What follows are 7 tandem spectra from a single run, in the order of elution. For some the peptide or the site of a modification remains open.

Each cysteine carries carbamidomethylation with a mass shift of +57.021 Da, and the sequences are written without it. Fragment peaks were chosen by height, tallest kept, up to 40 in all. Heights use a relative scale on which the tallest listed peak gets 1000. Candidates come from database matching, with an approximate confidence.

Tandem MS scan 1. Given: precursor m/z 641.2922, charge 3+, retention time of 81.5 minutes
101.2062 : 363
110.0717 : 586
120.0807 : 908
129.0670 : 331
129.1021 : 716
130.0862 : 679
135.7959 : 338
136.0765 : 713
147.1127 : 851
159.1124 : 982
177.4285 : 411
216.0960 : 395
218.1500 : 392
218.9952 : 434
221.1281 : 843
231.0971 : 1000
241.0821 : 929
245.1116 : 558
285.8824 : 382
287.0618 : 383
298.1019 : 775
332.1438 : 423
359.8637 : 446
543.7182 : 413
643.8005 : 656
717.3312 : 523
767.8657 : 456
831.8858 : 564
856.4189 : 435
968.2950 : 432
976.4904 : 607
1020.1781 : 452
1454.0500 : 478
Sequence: EEGATFYM[Oxidation]TDDKEVAAK via the M+1 peak
Probability correct: 0.90
Intensity explained: 54%; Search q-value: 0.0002; Taxon: Physcomitrium patens
Assignments: 147.1127 y1, 218.1500 y2, 976.4904 y9, 643.8005 y11++, 717.3312 y12++, 767.8657 y13++, 831.8858 y15++, 129.1021 y1-H2O, 130.0862 y1-NH3, 241.0821 b2-H2O, 298.1019 b3-H2O, 231.0971 a2, 129.0670 int(GA), 120.0807 imm F, 136.0765 imm Y

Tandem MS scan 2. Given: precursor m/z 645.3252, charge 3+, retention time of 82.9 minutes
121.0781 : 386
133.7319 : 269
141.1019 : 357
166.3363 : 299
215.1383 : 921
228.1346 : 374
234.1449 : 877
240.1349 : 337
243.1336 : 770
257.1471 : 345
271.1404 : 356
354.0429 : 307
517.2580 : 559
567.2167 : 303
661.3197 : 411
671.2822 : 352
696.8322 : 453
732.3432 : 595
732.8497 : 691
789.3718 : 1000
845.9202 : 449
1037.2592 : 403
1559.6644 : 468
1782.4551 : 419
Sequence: ELINAADEDSKRLEDSK via the M+1 peak
Probability correct: 0.90
Intensity explained: 56%; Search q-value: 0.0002; Taxon: Physcomitrium patens
Assignments: 234.1449 y2, 661.3197 y11++, 696.8322 y12++, 732.3432 y13++, 789.3718 y14++, 845.9202 y15++, 243.1336 b2, 215.1383 a2, 228.1346 int(IN), 732.8497 y13++ M+1

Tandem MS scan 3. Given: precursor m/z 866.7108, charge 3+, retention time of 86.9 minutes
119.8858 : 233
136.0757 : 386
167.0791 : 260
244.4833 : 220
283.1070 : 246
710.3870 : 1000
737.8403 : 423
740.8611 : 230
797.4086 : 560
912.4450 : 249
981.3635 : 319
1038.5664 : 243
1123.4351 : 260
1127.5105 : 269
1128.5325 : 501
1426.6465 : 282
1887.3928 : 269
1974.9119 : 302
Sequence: M[Oxidation]YQGGAGGGEGAAPSYGGTDSPPSGAGPK via the M+1 peak
Probability correct: 0.60
Assignments: 710.3870 y8, 797.4086 y9, 912.4450 y10, 1127.5105 y13, 737.8403 y16++, 981.3635 b11, 1123.4351 b13, 283.1070 a2, 136.0757 imm Y

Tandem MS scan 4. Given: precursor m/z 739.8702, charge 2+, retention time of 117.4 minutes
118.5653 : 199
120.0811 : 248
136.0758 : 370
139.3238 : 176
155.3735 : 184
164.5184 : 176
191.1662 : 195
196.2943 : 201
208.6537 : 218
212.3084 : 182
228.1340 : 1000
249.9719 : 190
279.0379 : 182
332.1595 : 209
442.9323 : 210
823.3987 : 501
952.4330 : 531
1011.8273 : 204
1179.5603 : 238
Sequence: LNANLESSTEIMR via the M+1 peak
Probability correct: 0.90
Intensity explained: 42%; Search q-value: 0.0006; Taxon: Physcomitrium patens
Assignments: 823.3987 y7, 952.4330 y8, 1179.5603 y10, 228.1340 b2

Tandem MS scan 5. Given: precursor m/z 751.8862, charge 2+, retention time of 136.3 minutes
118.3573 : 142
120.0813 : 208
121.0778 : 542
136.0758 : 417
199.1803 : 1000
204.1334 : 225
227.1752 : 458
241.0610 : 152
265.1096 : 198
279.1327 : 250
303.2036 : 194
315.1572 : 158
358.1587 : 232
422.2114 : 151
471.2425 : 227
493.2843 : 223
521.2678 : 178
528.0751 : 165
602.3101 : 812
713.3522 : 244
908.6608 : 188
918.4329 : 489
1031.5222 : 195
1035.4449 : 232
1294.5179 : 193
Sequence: LLEDLGMQPSDVGK via the M+1 peak
Probability correct: 0.90
Intensity explained: 57%; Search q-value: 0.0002; Taxon: Physcomitrium patens
Assignments: 204.1334 y2, 303.2036 y3, 602.3101 y6, 918.4329 y9, 1031.5222 y10, 227.1752 b2, 471.2425 b4, 713.3522 y7-NH3, 422.2114 y8-H2O++, 199.1803 a2, 358.1587 int(LED)

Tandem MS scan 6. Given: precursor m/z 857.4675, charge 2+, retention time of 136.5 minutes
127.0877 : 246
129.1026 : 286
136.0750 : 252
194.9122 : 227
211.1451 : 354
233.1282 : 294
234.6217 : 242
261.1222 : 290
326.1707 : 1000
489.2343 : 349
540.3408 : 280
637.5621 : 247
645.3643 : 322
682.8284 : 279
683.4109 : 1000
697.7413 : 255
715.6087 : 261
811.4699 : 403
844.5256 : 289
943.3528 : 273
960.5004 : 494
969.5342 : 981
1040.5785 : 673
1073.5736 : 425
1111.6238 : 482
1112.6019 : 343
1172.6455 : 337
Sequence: YPLDLAAGTGAPPQTIK via the M+1 peak
Probability correct: 0.90
Intensity explained: 58%; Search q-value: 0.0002; Taxon: Physcomitrium patens
Assignments: 683.4109 y6, 811.4699 y8, 969.5342 y10, 1040.5785 y11, 1111.6238 y12, 261.1222 b2, 489.2343 b4, 129.1026 y1-H2O, 233.1282 a2, 211.1451 int(PL), 326.1707 int(PLD), 136.0750 imm Y

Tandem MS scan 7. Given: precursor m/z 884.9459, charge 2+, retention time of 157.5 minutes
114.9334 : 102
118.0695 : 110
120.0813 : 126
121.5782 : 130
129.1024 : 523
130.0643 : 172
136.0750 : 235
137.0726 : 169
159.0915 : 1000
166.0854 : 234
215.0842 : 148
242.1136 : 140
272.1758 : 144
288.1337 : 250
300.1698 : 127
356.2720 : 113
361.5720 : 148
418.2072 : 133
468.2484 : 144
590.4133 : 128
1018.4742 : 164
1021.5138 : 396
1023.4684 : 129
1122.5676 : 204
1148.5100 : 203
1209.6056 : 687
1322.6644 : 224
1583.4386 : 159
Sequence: ASTWISTPVEDISFSK via the M+1 peak
Probability correct: 0.90
Intensity explained: 62%; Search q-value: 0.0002; Taxon: Physcomitrium patens
Assignments: 468.2484 y4, 1021.5138 y9, 1122.5676 y10, 1209.6056 y11, 1322.6644 y12, 129.1024 y1-H2O, 242.1136 b3-H2O, 272.1758 int(WI-CO), 288.1337 int(TW), 300.1698 int(WI), 120.0813 imm F, 159.0915 imm W

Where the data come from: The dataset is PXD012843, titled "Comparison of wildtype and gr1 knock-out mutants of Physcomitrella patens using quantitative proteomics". The sample under study is from Physcomitrium patens. Experimental condition: material: protonema; treatment: high light; time: 1 h; mixed genotypes: wild type background (plastid roGFP2 sensor line) and gr1 knockout. The proteins were cleaved with trypsin. Instrument: Q Exactive; fragmentation: HCD.